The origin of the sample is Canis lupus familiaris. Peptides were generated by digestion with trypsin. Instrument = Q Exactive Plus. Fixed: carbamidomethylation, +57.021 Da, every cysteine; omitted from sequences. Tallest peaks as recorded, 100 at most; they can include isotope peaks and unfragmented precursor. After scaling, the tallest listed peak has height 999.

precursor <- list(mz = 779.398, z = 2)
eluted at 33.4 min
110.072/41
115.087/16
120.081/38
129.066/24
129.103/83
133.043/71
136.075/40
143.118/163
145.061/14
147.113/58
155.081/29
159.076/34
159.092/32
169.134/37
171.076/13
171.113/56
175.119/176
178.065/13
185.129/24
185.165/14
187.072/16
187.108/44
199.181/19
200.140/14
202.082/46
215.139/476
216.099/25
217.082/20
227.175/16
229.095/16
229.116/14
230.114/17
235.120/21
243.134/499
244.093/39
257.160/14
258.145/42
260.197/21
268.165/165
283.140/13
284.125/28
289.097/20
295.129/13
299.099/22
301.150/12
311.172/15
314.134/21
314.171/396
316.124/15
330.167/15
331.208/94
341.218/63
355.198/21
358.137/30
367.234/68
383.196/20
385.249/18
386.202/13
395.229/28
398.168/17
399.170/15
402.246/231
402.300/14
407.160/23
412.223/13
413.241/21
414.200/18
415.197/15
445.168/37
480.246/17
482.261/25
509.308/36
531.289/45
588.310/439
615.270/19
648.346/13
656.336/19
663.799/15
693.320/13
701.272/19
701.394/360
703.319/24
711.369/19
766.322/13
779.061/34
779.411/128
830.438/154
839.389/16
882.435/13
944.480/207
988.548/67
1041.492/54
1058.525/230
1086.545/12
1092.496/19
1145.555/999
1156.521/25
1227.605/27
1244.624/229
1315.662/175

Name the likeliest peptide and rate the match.
1) ELAVSNNEIGEAGVR, secure

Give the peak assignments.
internal AG = 129.066 | internal AV-CO = 143.118 | internal GE-CO = 159.076 | internal AV = 171.113 | y1 = 175.119 | internal LA = 185.129 | internal GE = 187.072 | internal VS = 187.108 | internal SN = 202.082 | a2 = 215.139 | internal NE-CO = 216.099 | internal NN = 229.095 | b2 = 243.134 | internal NE = 244.093 | y2-NH3 = 257.160 | internal AVS = 258.145 | internal VSN-H2O = 283.140 | internal VSN = 301.150 | b3 = 314.171 | internal SNN = 316.124 | y3 = 331.208 | internal NNE = 358.137 | b4-H2O = 395.229 | y4 = 402.246 | b4 = 413.241 | internal NEIG = 414.200 | internal VSNN = 415.197 | internal SNNE = 445.168 | b5-H2O = 482.261 | y5 = 531.289 | y6 = 588.310 | y7 = 701.394 | y8 = 830.438 | b8-H2O = 839.389 | y9 = 944.480 | y10-NH3 = 1041.492 | y10 = 1058.525 | y11 = 1145.555 | y12 = 1244.624 | y13 = 1315.662